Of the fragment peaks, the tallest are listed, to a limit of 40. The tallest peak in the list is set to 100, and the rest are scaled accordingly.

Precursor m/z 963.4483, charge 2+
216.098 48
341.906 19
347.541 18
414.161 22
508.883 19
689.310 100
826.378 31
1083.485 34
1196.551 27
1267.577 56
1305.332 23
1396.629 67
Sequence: TNAGSVEAIQEHPEDSNK
Reliability: 90%
Alternatives: none close
Modifications: none | Chemical formula: C78H124N24O33 | Monoisotopic mass: 1924.8763 Da | Backbone bonds with an ion: 7 of 17 | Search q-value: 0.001 | Neutral mass: 1924.882 Da
Peak assignments:
216.098 48 b2
341.906 19 none
347.541 18 none
414.161 22 b5-NH3
508.883 19 none
689.310 100 y6
826.378 31 y7
1083.485 34 y9
1196.551 27 y10
1267.577 56 y11
1305.332 23 none
1396.629 67 y12

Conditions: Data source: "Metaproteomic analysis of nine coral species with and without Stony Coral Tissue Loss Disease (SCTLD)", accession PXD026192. Proteolysis: trypsin. The mass spectrometer was Orbitrap Fusion Lumos.